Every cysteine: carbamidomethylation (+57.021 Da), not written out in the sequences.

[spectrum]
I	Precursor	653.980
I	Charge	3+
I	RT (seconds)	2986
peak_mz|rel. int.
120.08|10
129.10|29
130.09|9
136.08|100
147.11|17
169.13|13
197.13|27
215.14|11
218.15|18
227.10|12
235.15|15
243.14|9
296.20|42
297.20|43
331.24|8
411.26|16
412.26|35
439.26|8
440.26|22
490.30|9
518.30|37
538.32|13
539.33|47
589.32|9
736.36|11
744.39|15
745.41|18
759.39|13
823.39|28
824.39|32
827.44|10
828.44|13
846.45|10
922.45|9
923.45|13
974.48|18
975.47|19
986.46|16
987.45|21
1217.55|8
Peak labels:
147.11,y1
218.15,y2
331.24,y3
589.32,y5
736.36,y6
823.39,y7
986.46,y8
518.30,b4
744.39,b6
974.48,b8
129.10,y1-H2O
130.09,y1-NH3
759.39,y7-CH4SO
922.45,y8-CH4SO
827.44,b7-H2O
490.30,a4
120.08,F immonium
136.08,Y immonium
Likeliest peptide: KFEIPETEYSM[Oxidation]EEIAK
Confidence in the match: near certain, 99%
Next best: none found
Modifications: oxidation on M11
Explained intensity: 45%
Bond coverage: 9 of 15
From protein: fumarate reductase (NADH) (AO090005000592, Q2US30)
Species: Aspergillus oryzae
Measured neutral mass: 1958.918 Da

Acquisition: Species listed for the study: Lathyrus oleraceus and Aspergillus oryzae RIB40. Conditions of this sample: material: aqueous extract of colonized pea; time: 7 days; medium: whole yellow pea (solid-state fermentation). The proteins were cleaved with trypsin. Acquisition instrument: Orbitrap Exploris 480.